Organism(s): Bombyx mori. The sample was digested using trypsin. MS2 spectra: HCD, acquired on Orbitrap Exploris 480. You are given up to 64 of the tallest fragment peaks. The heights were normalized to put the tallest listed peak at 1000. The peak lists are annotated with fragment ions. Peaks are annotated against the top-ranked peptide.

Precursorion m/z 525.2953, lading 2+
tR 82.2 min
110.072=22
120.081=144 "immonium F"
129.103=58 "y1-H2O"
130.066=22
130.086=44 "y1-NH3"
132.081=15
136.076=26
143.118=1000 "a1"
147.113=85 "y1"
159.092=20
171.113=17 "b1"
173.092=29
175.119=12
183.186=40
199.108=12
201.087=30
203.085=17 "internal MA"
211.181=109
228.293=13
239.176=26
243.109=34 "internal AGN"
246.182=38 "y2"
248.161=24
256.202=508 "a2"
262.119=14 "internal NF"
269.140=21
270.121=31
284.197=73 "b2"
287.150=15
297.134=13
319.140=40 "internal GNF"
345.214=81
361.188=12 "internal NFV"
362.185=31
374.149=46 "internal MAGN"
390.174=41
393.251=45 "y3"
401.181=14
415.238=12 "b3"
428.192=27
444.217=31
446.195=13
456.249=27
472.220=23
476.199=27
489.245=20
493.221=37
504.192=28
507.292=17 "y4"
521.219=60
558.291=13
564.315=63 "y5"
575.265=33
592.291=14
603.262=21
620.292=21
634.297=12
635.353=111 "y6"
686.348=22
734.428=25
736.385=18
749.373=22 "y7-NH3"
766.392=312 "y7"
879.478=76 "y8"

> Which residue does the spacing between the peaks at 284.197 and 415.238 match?
For a gap of 131.041, the match is methionine (M), with residue mass 131.040.

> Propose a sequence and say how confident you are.
[Carbamidomethyl]-LIMAGNFVK
Reliability: good, 90%

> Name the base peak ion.
Ion a1 is the peak at m/z 143.118: the first residue (L), charge 1+, minus CO.

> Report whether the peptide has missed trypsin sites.
None were missed.

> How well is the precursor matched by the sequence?
Calculation gives m/z 525.2942, hence an error of +2.0 ppm.